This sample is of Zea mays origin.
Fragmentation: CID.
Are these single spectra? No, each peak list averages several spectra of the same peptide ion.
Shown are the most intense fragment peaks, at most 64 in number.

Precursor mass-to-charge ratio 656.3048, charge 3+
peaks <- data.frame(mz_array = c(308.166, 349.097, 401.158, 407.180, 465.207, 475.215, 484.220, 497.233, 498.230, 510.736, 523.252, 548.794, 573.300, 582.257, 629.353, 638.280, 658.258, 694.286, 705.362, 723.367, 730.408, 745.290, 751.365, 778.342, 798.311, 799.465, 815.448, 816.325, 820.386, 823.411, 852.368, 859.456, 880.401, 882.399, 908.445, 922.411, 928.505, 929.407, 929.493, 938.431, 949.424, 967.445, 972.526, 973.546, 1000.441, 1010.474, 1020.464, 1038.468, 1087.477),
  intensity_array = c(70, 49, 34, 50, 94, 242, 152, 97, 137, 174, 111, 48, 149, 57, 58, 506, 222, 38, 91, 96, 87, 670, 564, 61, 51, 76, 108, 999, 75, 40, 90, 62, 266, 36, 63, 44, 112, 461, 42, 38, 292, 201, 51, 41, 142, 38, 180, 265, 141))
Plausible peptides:
- AVHSGADLESAIASC[Carbamidomethyl]MGYK [secure, 99%]
Modified residues: carbamidomethylation on C15; Molecular formula: C82H131N23O29S2; Intensity explained: 76%; Bond coverage: 11 of 18; Residues the ladder does not order: A1-H3, S4-A6, M16-K19
Labelled peaks: 498.23 = y4 | 658.26 = y5 +C[Carbamidomethyl] | 745.29 = y6 +S | 816.33 = y7 +A | 929.41 = y8 +I | 465.21 = y8^2+ | 1000.44 = y9 +A | 1087.48 = y10 +S | 308.17 = b3 +AVH | 523.25 = b6 +SGA | 638.28 = b7 +D | 751.37 = b8 +L | 880.40 = b9 +E | 484.22 = b10^2+ +S | 1038.47 = b11 +A | 798.31 = y7-H2O | 949.42 = b10-H2O | 475.22 = b10-H2O^2+ | 1020.46 = b11-H2O | 510.74 = b11-H2O^2+ | 723.37 = a8 | 1010.47 = a11 | 349.10 = C[Carbamidomethyl]MG internal